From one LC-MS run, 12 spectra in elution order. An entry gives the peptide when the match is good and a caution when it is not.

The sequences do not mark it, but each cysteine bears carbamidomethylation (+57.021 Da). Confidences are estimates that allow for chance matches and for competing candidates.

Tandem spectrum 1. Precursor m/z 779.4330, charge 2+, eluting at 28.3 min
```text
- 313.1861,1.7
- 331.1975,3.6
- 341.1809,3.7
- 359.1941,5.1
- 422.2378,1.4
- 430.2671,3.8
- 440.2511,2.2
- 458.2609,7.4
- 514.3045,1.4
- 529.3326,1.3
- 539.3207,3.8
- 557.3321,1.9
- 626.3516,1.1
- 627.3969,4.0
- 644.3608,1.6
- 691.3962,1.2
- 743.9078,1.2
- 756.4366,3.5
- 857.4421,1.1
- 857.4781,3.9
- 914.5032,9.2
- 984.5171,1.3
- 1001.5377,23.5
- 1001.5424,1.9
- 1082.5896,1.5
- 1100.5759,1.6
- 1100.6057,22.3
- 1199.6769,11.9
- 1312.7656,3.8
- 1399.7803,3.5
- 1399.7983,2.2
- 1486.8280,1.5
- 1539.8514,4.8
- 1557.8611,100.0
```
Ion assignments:
m/z 514.3045: y4
m/z 627.3969: y5
m/z 756.4366: y6
m/z 857.4781: y7
m/z 914.5032: y8
m/z 1001.5377: y9
m/z 1100.6057: y10
m/z 1199.6769: y11
m/z 1312.7656: y12
m/z 1399.7983: y13
m/z 1486.8280: y14
m/z 743.9078: y14(2+)
m/z 359.1941: b4
m/z 458.2609: b5
m/z 557.3321: b6
m/z 644.3608: b7
m/z 984.5171: y9-17
m/z 1082.5896: y10-18
m/z 691.3962: y13-18(2+)
m/z 341.1809: b4-18
m/z 440.2511: b5-18
m/z 539.3207: b6-18
m/z 626.3516: b7-18
m/z 331.1975: a4
m/z 430.2671: a5
m/z 529.3326: a6
m/z 1557.8611: precursor
Hits: {"ASSIVVSGTEINRPK": "99%"}
Monoisotopic mass: 1556.8522 Da; Species: Chryseobacterium nematophagum

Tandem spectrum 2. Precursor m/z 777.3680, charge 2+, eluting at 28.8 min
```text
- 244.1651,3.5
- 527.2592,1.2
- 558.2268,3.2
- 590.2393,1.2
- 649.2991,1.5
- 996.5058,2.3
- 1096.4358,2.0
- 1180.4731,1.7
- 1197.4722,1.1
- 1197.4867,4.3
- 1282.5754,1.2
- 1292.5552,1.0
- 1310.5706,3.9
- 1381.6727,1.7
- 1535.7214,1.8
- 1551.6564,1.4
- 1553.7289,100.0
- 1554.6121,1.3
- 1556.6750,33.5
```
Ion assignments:
m/z 244.1651: y2
m/z 996.5058: y8
m/z 1381.6727: y11
m/z 558.2268: b5
m/z 1096.4358: b9
m/z 1197.4867: b10
m/z 1310.5706: b11
m/z 1180.4731: b10-17
m/z 590.2393: b10-18(2+)
m/z 1292.5552: b11-18
m/z 1282.5754: a11
m/z 1553.7289: precursor
Hits: {"GDRNDPYYDTIPK": "90%"}
Monoisotopic mass: 1552.7158 Da

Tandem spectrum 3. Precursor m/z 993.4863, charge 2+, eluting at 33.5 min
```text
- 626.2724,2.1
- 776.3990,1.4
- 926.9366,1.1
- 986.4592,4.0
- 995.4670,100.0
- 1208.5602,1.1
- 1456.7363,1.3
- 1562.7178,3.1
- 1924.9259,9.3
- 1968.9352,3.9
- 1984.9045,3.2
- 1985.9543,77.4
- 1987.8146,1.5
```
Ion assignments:
m/z 1562.7178: b14
m/z 1985.9543: precursor
Hits: {"KNENYANTDTLANLYNK": "60%"}

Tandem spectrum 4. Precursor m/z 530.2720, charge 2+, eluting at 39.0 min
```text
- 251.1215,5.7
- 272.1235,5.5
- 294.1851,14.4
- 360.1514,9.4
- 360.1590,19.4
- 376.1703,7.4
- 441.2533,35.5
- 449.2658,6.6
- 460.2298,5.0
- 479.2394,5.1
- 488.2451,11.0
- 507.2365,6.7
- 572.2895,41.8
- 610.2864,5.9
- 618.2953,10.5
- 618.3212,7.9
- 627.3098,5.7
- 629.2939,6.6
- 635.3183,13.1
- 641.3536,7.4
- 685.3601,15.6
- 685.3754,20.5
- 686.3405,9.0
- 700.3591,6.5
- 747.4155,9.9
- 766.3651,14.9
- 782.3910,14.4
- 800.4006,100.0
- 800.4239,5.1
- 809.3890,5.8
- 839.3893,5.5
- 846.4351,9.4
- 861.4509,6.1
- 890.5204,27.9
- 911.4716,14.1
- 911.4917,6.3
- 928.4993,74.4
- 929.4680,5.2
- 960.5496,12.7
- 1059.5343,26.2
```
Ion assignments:
m/z 294.1851: y2
m/z 441.2533: y3
m/z 572.2895: y4
m/z 685.3754: y5
m/z 800.4006: y6
m/z 928.4993: y7
m/z 488.2451: b4
m/z 766.3651: b6
m/z 782.3910: y6-18
m/z 911.4716: y7-17
m/z 1059.5343: precursor
m/z 360.1590: int DIM
Hits: {"MKDIMFFK": "99%"}
Monoisotopic mass: 1058.5293 Da

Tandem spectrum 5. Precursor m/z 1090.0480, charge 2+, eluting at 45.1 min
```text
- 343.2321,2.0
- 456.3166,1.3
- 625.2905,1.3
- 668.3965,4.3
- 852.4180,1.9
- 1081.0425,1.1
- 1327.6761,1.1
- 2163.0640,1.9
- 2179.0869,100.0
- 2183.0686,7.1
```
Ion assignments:
m/z 343.2321: y3
m/z 456.3166: y4
m/z 668.3965: y6
m/z 1327.6761: y13
m/z 625.2905: b5
m/z 852.4180: b7
m/z 1081.0425: precursor-18(2+)
m/z 2179.0869: precursor
Hits: {"VWMAHNLGADTSLDPDIPVK": "90%"}
Monoisotopic mass: 2178.0779 Da; Species: Chryseobacterium nematophagum

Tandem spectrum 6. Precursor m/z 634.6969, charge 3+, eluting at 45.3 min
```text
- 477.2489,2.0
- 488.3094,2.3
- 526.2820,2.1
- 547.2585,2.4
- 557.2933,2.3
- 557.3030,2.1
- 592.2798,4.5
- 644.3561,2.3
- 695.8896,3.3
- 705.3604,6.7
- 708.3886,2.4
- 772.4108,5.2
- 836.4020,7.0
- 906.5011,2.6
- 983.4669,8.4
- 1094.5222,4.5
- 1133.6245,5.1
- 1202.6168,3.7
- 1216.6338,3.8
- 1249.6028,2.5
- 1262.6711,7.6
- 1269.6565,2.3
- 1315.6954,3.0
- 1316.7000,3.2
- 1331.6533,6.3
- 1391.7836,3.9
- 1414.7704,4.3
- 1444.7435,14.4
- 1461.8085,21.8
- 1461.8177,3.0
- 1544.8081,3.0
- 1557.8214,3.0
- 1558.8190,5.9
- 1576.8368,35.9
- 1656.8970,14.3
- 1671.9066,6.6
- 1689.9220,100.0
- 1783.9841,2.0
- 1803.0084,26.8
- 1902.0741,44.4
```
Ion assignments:
m/z 488.3094: y4
m/z 906.5011: y7
m/z 1133.6245: y9
m/z 1262.6711: y10
m/z 695.8896: y11(2+)
m/z 1461.8085: y12
m/z 1576.8368: y13
m/z 526.2820: y13(3+)
m/z 1689.9220: y14
m/z 1803.0084: y15
m/z 1414.7704: b12
m/z 1656.8970: b14
m/z 1558.8190: y13-18
m/z 1671.9066: y14-18
m/z 1902.0741: precursor
Hits: {"VILDAKENIFRDIEVK": "99%"}
Monoisotopic mass: 1901.0622 Da
Further peaks fit a co-eluting peptide: GVQFMLDAVCK, 2+, precursor 634.31. Ions: y4 477.2489, y5 592.2798, y6 705.3604, y7 836.4020, y8 983.4669

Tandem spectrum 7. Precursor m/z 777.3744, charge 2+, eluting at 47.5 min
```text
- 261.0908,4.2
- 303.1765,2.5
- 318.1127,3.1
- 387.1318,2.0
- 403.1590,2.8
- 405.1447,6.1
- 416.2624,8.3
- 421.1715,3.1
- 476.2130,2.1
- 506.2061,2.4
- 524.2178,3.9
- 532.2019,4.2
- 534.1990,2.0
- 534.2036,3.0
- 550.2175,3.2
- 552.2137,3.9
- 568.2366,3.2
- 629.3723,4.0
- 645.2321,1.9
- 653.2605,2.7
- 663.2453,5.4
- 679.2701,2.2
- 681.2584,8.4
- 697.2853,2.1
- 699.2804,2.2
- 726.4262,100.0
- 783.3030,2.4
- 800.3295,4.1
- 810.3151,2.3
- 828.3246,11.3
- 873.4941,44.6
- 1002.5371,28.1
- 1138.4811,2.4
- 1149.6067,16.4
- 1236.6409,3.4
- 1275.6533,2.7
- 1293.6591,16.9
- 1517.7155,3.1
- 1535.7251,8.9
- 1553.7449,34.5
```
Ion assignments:
m/z 303.1765: y2
m/z 416.2624: y3
m/z 629.3723: y5
m/z 726.4262: y6
m/z 873.4941: y7
m/z 1002.5371: y8
m/z 1149.6067: y9
m/z 1236.6409: y10
m/z 1293.6591: y11
m/z 261.0908: b2
m/z 318.1127: b3
m/z 405.1447: b4
m/z 552.2137: b5
m/z 681.2584: b6
m/z 828.3246: b7
m/z 1138.4811: b10
m/z 1275.6533: y11-18
m/z 387.1318: b4-18
m/z 534.2036: b5-18
m/z 663.2453: b6-18
m/z 810.3151: b7-18
m/z 524.2178: a5
m/z 653.2605: a6
m/z 800.3295: a7
m/z 1553.7449: precursor
m/z 421.1715: int EGSF
Hits: {"MEGSFEFPNVIQR": "99%"}
Monoisotopic mass: 1552.7344 Da; Species: Chryseobacterium nematophagum

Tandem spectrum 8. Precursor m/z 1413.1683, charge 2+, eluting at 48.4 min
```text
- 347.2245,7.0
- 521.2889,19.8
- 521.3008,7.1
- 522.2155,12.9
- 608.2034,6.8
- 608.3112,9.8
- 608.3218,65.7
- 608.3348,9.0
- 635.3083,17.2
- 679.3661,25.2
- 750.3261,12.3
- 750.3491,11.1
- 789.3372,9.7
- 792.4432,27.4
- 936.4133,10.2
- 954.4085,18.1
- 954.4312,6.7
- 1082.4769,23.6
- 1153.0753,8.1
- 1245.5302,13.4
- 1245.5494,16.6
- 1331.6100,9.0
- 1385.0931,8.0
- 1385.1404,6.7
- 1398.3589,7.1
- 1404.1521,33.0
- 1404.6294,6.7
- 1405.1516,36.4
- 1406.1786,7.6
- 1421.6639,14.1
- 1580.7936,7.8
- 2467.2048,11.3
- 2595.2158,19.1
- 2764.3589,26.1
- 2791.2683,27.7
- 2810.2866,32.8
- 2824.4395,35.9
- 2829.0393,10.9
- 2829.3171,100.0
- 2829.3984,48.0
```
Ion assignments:
m/z 347.2245: y3
m/z 521.2889: y5
m/z 608.3218: y6
m/z 679.3661: y7
m/z 792.4432: y8
m/z 1580.7936: y16
m/z 2467.2048: y23
m/z 2595.2158: y24
m/z 522.2155: b4
m/z 635.3083: b5
m/z 750.3261: b6
m/z 954.4312: b8
m/z 1082.4769: b9
m/z 1245.5494: b10
m/z 789.3372: b7-18
m/z 936.4133: b8-18
m/z 1404.1521: precursor-18(2+)
m/z 1404.6294: precursor-17(2+)
Hits: {"ETQYLDGFQYDNSGTSNILASSSSLK": "98%"}
Monoisotopic mass: 2824.3039 Da

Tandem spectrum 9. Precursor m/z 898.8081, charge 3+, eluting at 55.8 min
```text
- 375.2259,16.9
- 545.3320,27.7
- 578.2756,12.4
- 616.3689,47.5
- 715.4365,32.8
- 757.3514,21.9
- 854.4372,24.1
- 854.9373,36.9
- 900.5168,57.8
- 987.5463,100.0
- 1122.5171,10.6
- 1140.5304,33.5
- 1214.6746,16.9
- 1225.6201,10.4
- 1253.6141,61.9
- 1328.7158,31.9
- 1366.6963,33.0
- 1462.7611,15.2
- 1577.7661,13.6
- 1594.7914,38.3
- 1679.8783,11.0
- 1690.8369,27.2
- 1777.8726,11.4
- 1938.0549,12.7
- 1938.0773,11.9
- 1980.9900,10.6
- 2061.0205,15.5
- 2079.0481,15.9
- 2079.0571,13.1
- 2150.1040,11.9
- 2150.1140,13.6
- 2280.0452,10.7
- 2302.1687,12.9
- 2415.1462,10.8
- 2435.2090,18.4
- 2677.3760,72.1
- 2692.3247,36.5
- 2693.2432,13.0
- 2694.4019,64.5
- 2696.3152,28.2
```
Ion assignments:
m/z 375.2259: y3
m/z 545.3320: y5
m/z 616.3689: y6
m/z 715.4365: y7
m/z 900.5168: y9
m/z 987.5463: y10
m/z 1214.6746: y12
m/z 1328.7158: y13
m/z 1938.0549: y19
m/z 757.3514: b7
m/z 1140.5304: b11
m/z 1253.6141: b12
m/z 1366.6963: b13
m/z 1594.7914: b15
m/z 854.4372: b16(2+)
m/z 2079.0481: b20
m/z 2150.1040: b21
m/z 2435.2090: b24
m/z 1122.5171: b11-18
m/z 1577.7661: b15-17
m/z 1690.8369: b16-17
m/z 1777.8726: b17-17
m/z 2061.0205: b20-18
m/z 2302.1687: b23-18
m/z 1225.6201: a12
m/z 2694.4019: precursor
m/z 854.9373: b16(2+) 13C
Hits: {"GDDINKNPTANLLNNLSGQVAGLDIK": "99%"}
Monoisotopic mass: 2693.3984 Da; Species: Chryseobacterium nematophagum

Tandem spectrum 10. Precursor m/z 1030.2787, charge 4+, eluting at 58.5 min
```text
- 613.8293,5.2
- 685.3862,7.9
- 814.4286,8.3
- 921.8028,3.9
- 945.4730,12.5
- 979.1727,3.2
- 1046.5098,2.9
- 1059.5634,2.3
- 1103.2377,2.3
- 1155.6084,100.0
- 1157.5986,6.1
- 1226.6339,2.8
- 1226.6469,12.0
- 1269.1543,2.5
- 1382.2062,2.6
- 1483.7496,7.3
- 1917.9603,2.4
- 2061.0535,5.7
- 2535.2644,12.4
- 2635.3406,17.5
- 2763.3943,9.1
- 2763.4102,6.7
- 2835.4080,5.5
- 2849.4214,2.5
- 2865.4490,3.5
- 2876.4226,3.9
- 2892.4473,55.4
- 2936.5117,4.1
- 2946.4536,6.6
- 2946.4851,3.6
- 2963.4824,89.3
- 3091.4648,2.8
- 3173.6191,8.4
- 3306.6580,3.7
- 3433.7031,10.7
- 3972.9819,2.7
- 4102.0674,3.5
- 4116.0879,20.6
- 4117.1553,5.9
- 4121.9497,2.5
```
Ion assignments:
m/z 685.3862: y6
m/z 814.4286: y7
m/z 945.4730: y8
m/z 1155.6084: y10
m/z 1226.6469: y11
m/z 613.8293: y11(2+)
m/z 1483.7496: y13
m/z 1046.5098: b9
m/z 2635.3406: b23
m/z 2763.3943: b24
m/z 1382.2062: b24(2+)
m/z 921.8028: b24(3+)
m/z 2892.4473: b25
m/z 2963.4824: b26
m/z 3173.6191: b28
m/z 3433.7031: b30
m/z 2946.4536: b26-17
Hits: {"FSDNENLIIKFPDAEGNIKNYIVQEAPIMEPELQAK": "60%"}

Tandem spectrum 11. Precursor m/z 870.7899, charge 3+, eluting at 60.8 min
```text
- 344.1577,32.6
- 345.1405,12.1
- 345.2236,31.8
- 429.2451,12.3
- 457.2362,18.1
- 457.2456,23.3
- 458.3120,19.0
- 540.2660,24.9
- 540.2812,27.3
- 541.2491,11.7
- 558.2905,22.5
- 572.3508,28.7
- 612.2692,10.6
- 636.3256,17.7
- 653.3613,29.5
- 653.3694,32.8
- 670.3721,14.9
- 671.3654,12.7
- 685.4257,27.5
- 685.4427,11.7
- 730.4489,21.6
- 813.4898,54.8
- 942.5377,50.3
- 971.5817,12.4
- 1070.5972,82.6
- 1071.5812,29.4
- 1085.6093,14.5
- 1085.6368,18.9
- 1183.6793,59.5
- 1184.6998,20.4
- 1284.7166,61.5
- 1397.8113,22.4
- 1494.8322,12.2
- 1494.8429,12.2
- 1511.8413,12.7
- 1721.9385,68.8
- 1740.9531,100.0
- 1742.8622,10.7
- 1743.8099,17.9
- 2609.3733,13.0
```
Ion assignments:
m/z 730.4489: y7
m/z 971.5817: y9
m/z 1085.6368: y10
m/z 1184.6998: y11
Hits: {"LIGENSYAATDSGFVNLQNALIATK": "60%"}
Further peaks fit a co-eluting peptide: TQNLTIQEQLNIGIR, 2+, precursor 870.98. Ions: b3 344.1577, y3 345.2236, y4 458.3120, b5 558.2905, y5 572.3508, y7 813.4898, y8 942.5377, y9 1070.5972, y10 1183.6793, y12 1397.8113

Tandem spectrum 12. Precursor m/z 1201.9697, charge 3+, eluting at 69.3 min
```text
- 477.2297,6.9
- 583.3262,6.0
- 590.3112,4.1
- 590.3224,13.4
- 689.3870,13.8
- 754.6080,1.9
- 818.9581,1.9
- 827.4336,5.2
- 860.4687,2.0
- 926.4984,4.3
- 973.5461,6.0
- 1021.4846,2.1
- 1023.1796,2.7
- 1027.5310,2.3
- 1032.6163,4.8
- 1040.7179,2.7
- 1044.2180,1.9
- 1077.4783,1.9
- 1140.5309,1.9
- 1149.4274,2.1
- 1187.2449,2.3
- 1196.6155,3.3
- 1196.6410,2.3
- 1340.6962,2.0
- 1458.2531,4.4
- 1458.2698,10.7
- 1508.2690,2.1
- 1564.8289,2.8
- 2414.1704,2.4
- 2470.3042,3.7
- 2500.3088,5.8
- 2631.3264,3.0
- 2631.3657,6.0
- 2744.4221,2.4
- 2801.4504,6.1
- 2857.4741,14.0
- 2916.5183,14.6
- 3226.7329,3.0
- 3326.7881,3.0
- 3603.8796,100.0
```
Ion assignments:
m/z 2631.3657: y23
m/z 2744.4221: y24
m/z 2801.4504: y25
m/z 1458.2531: y27(2+)
m/z 3226.7329: y30
m/z 477.2297: b4
m/z 590.3224: b5
m/z 689.3870: b6
m/z 973.5461: b10
m/z 2500.3088: b24
m/z 3603.8796: precursor
Hits: {"YDVVLVGGGIMSATLATLLHEFDPNLEIAIFER": "90%"}
Monoisotopic mass: 3602.8695 Da; Species: Chryseobacterium nematophagum

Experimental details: Sample from Chryseobacterium nematophagum. Recorded for this sample: material: culture supernatant (secreted proteins); genotype: wild type; time: overnight culture; extract: TCA precipitation. The proteins had been digested by trypsin. Spectra from timsTOF HT.